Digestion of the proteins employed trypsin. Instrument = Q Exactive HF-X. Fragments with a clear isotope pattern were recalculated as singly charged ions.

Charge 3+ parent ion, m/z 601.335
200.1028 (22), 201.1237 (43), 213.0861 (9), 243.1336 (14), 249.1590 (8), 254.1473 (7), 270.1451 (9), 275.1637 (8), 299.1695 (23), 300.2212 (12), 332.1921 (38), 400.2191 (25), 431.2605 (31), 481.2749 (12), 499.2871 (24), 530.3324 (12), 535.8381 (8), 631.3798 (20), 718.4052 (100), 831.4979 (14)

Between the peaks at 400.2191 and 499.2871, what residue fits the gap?
Subtraction gives 99.0680, which matches the residue mass of valine (V) (99.0684).

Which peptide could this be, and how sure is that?
TVQAVIEETISTVVGQK
Conf.: high

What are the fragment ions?
200.1028	int QA
201.1237	b2
243.1336	int IE
299.1695	int VQA
332.1921	y3
400.2191	b4
431.2605	y4
481.2749	b5-H2O
499.2871	b5
530.3324	y5
631.3798	y6
718.4052	y7
831.4979	y8

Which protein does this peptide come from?
tRNA pseudouridine synthase A (truA, B1XJI2, Picosynechococcus sp.), residues 34 to 50.

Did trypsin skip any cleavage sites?
No missed cleavages.

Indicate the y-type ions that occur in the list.
y3, y4, y5, y6, y7 and y8.

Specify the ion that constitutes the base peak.
m/z: 718.4052 | Ion: y7 | Description: the last 7 residues (STVVGQK), charge 1+